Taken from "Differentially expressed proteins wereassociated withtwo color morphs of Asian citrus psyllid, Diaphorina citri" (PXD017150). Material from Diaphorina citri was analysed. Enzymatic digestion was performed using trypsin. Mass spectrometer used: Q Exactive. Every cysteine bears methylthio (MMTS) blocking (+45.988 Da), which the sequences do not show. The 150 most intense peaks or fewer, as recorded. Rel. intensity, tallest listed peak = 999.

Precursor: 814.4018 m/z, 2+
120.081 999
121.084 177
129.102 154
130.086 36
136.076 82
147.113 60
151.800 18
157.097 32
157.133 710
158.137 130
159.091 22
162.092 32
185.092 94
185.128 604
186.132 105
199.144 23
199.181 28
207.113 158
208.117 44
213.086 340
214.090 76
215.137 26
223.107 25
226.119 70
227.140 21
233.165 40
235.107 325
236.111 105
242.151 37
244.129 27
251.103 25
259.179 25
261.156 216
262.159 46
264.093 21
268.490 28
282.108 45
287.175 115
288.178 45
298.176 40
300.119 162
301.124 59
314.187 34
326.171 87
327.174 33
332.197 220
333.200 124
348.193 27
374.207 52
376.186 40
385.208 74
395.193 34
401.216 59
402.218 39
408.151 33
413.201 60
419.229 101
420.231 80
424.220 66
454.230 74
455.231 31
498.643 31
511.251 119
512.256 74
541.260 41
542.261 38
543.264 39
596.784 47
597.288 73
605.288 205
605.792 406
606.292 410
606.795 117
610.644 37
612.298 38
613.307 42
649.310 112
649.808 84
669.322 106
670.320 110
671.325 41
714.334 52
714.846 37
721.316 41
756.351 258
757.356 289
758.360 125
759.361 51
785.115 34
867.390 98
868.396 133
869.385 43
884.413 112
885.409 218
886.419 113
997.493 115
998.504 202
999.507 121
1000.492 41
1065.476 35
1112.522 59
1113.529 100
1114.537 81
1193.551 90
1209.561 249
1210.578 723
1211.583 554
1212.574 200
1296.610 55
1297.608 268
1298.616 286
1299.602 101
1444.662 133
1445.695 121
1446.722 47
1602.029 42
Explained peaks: 147.11 [y_1], 261.16 [y_2], 424.22 [y_3], 511.25 [y_4], 612.30 [y_5], 669.32 [y_6], 756.35 [y_7], 884.41 [y_8], 997.49 [y_9], 1112.52 [y_10], 605.29 [y_11^2], 1296.61 [y_12], 185.13 [b_2], 332.20 [b_3], 419.23 [b_4], 129.10 [y_1-18], 130.09 [y_1-17], 244.13 [y_2-17], 867.39 [y_8-17], 596.78 [y_11-17^2], 314.19 [b_3-18], 401.22 [b_4-18], 998.50 [b_10-18], 157.13 [a_2], 157.10 [int(SP-28)], 185.09 [int(SP)], 207.11 [int(FS-28)], 213.09 [int(PD)], 223.11 [int(SY-28)], 235.11 [int(FS)], 242.15 [int(IQ)], 251.10 [int(SY)], 282.11 [int(SPD-18)], 300.12 [int(SPD)], 326.17 [int(PDI)], 348.19 [int(LFS)], 413.20 [int(SPDI)], 454.23 [int(PDIQ)], 541.26 [int(PDIQS)], 120.08 [imm F], 136.08 [imm Y], 121.08 [imm F M+1], 158.14 [a_2 M+1], 186.13 [b_2 M+1], 208.12 [int(FS-28) M+1], 214.09 [int(PD) M+1], 236.11 [int(FS) M+1], 262.16 [y_2 M+1], 301.12 [int(SPD) M+1], 327.17 [int(PDI) M+1], 455.23 [int(PDIQ) M+1], 512.26 [y_4 M+1], 999.51 [b_10-18 M+1]
Top candidate: ALFSPDIQSGTSYNK, 99%
PTMs: none
Calculated mass: 1626.7890 Da
Bonds covered: 13 of 14
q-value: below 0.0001
Protein match: Cytochrome b-c1 complex subunit 2, mitochondrial (LOC103510564, A0A3Q0J125)
Protein positions: 26-40
Protein's organism: Diaphorina citri
Measured neutral mass: 1626.789 Da